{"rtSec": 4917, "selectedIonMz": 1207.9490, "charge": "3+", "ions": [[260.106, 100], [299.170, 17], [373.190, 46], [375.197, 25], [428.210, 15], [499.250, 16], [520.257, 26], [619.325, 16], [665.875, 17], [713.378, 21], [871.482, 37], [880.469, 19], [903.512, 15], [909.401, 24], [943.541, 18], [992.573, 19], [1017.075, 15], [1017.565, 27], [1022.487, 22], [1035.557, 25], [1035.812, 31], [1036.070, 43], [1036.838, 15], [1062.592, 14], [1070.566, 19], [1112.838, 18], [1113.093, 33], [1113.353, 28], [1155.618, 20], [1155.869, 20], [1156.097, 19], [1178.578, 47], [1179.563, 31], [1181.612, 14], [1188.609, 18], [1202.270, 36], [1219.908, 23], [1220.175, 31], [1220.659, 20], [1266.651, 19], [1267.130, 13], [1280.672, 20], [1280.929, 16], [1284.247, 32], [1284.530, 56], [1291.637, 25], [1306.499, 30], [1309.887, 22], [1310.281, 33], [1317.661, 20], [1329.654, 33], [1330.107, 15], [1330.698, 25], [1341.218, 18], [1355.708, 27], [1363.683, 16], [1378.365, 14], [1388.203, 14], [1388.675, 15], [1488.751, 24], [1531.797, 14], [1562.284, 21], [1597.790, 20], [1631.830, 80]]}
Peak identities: {"y3": 375.20, "y8": 909.40, "y9": 1022.49, "y11": 1178.58, "y16": 1631.83, "y17(2+)": 880.47, "y24(2+)": 1267.13, "y28(2+)": 1488.75, "y29(2+)": 1562.28, "y30(2+)": 1597.79, "b3": 299.17, "b4": 428.21, "b5": 499.25, "b12": 1317.66, "b14": 1531.80, "precursor-NH3(3+)": 1202.27}
Candidate peptides:
1. ANLEAFTVDKDITLTN[Deamidated]DKPATAIGVIGNFTDAER	80%

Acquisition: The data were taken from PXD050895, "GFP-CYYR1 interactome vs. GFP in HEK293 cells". Species: Homo sapiens. The sample: strain: HEK293; material: cell lysate; extract: GFP-Trap affinity pull-down. enzyme=trypsin. The instrument was Q Exactive HF-X, and the fragmentation method was HCD.